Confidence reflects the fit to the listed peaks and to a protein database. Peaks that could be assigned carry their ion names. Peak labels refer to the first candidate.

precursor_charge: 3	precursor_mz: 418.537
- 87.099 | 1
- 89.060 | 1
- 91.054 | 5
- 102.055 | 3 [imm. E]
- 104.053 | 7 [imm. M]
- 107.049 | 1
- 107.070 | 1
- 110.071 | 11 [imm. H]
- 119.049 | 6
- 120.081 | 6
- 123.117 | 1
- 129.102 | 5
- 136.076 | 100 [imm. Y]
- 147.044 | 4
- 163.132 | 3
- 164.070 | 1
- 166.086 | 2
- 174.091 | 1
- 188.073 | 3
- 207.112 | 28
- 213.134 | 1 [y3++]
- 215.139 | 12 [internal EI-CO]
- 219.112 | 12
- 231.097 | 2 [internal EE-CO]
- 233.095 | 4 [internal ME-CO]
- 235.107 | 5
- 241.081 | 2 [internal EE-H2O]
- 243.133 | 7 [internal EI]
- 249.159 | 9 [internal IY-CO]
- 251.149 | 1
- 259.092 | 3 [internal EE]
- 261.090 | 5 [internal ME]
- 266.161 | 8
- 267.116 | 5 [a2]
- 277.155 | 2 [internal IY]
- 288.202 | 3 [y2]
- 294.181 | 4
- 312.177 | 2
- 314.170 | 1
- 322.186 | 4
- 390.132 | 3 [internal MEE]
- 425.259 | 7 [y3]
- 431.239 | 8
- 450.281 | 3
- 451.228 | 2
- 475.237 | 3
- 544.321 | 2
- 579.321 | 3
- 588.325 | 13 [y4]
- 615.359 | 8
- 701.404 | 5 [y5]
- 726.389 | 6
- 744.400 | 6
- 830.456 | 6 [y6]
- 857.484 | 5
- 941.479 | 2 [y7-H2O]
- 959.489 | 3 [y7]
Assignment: YMEEIYHRI [0.99]
Modifications: none
Chemical formula: C57H84N14O16S
Theoretical neutral mass: 1252.5910 Da
Share of listed intensity explained: 58%
Backbone bonds with an ion: 6 of 8
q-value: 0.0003
From protein: Squalene synthase (FDFT1, P37268)
Precursor neutral mass: 1252.589 Da

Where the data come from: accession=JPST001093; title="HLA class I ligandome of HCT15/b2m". The analysed material came from Homo sapiens. Enzyme: none (no digestion step). The mass spectrometer used for acquisition was Q Exactive.